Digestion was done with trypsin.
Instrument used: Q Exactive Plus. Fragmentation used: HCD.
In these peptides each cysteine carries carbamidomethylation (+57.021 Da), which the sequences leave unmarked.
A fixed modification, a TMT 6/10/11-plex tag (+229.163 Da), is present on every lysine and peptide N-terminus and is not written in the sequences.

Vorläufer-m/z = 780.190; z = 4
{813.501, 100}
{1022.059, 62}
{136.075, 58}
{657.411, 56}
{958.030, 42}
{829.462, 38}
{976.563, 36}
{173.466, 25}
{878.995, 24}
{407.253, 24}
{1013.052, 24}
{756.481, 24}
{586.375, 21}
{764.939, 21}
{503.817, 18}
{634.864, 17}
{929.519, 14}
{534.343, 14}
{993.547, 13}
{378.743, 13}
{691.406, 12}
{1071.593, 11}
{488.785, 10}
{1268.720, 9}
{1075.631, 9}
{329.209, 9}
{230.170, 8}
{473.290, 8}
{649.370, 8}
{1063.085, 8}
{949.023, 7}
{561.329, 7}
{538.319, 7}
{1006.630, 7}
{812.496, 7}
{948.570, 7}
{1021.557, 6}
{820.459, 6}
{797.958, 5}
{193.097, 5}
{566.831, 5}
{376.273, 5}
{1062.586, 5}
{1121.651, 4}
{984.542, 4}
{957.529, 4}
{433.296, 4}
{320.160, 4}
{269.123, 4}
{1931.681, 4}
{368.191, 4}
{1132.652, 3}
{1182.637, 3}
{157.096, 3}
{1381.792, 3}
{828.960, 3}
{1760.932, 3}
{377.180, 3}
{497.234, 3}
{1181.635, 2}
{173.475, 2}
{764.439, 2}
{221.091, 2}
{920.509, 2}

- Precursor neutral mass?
  Using (m/z − 1.00728) × 4, the mass is 3116.731 Da.

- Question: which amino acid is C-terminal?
  K, lysine.

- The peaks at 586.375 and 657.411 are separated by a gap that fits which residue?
  Taking the difference yields 71.036, in agreement with alanine (A), residue mass 71.037.

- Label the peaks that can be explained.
  136.075 [imm(Y)], 157.096 [internal VG], 193.097 [internal GY-CO], 221.091 [internal GY], 230.170 [intact tag], 320.160 [internal VGY], 376.273 [y1], 377.180 [internal GYVG], 433.296 [y2], 473.290 [b3], 503.817 [y5++], 534.343 [y3], 561.329 [y6++], 586.375 [b4], 634.864 [y7++], 649.370 [y4], 657.411 [b5], 691.406 [y8++], 756.481 [b6], 764.939 [y9++], 813.501 [b7], 820.459 [y10-H2O++], 829.462 [y10++], 878.995 [y11++], 920.509 [y12-H2O++], 929.519 [y12++], 948.570 [a8], 949.023 [y13-H2O++], 958.030 [y13++], 976.563 [b8], 984.542 [y14-H2O++], 993.547 [y14++], 1006.630 [y5], 1013.052 [y15-H2O++], 1022.059 [y15++], 1062.586 [y16-H2O++], 1063.085 [y16-NH3++], 1071.593 [y16++], 1075.631 [b9], 1121.651 [y6], 1132.652 [b10], 1181.635 [y18++], 1268.720 [y7], 1381.792 [y8]

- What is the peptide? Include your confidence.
  TAALAVGYVGAGTVEFIFDKDTGK [firm]

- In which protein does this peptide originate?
  Acetyl-CoA hydrolase (CTHT_0015140, G0S1X1, Chaetomium thermophilum), residues 953 to 976.

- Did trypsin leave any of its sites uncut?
  Missed after K20; count 1.

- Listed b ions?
  b3, b4, b5, b6, b7, b8, b9 and b10.

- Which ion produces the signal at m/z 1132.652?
  The ion observed at m/z 1132.652 is b10. It represents the first 10 residues (TAALAVGYVG), charge 1+.